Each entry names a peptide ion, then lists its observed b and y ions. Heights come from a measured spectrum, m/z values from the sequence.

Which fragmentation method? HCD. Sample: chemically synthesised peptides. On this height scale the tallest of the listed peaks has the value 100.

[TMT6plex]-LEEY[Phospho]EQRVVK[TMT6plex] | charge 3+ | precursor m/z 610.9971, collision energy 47
-----
- 376.28  100 (y1)
- 475.34  79 (y2)
- 601.34  75 (b3)
- 472.30  53 (b2)
- 343.25  52 (b1)
- 574.41  44 (y3)
- 429.79  35 (y5++)
- 844.37  18 (b4)
- 973.41  10 (b5)
- 365.76  8 (y4++)
- 615.83  6 (y7++)
- 629.29  6 (b7++)
- 1101.47  5 (b6)
- 680.35  3 (y8++)
- 494.31  2 (y6++)
- 678.82  2 (b8++)
- 728.36  1 (b9++)
- 858.57  1 (y5)
-----

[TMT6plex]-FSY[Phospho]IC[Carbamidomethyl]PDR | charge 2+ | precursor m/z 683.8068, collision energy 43
-----
- 175.12  100 (y1)
- 377.24  27 (b1)
- 707.30  26 (b3)
- 464.27  22 (b2)
- 387.20  19 (y3)
- 820.38  16 (b4)
- 547.23  9 (y4)
- 1192.49  8 (b7)
- 990.38  7 (y7)
- 980.42  6 (b5)
- 660.31  5 (y5)
-----

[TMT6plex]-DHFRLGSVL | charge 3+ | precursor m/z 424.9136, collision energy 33
-----
- 521.79  100 (b7++)
- 132.10  36 (y1)
- 571.32  19 (b8++)
- 478.27  17 (b6++)
- 345.20  13 (b1)
- 393.22  7 (b4++)
- 482.26  5 (b2)
- 241.63  2 (b2++)
- 1042.56  2 (b7)
- 231.17  1 (y2)
- 464.77  1 (y8++)
- 629.32  1 (b3)
- 791.48  1 (y7)
-----